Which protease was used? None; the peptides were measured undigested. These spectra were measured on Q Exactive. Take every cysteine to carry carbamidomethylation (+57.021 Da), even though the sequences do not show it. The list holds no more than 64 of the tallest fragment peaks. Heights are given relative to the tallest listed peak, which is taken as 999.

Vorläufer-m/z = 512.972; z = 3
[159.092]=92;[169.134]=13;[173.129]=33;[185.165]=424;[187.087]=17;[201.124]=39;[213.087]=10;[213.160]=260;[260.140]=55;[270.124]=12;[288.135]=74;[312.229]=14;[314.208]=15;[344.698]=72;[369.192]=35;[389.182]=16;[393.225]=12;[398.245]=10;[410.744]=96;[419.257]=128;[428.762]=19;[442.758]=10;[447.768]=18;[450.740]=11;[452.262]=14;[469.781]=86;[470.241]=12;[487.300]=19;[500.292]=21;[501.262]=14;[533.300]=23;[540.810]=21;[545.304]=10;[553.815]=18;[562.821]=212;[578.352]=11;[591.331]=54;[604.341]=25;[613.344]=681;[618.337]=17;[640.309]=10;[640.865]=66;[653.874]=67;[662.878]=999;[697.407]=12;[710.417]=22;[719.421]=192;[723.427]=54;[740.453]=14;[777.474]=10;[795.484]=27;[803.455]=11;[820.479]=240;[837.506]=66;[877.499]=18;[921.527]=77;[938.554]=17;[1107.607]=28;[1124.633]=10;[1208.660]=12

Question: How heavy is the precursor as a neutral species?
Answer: (m/z − 1.00728) × 3 = 1535.894 Da.

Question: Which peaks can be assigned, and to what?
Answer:
487.30 → y5
740.45 → y7 +PR
837.51 → y8 +P
419.26 → y8++
938.55 → y9 +T
469.78 → y9++
1124.63 → y10 +W
562.82 → y10++
613.34 → y11++ +T
662.88 → y12++ +V
719.42 → y13++ +L
213.16 → b2 +VL
312.23 → b3 +V
723.43 → y7-NH3
820.48 → y8-NH3
410.74 → y8-NH3++
921.53 → y9-NH3
1107.61 → y10-NH3
553.82 → y10-H2O++
1208.66 → y11-NH3
604.34 → y11-H2O++
653.87 → y12-H2O++
710.42 → y13-H2O++
185.17 → a2
173.13 → int. VT-CO
201.12 → int. VT
260.14 → int. TW-CO
270.12 → int. TW-H2O
288.14 → int. TW
314.21 → int. LVT
389.18 → int. TWT
452.26 → int. TPPR
578.35 → int. PPRAR
159.09 → Imm-W

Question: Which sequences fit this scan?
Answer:
- VLVTWTPPRARIAG	almost certain, 99%

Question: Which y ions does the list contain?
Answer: y5, y7, y8, y9, y10, y11, y12 and y13.

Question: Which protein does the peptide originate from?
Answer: Fibronectin (Fn1, P11276, Mus musculus), residues 1012 to 1025.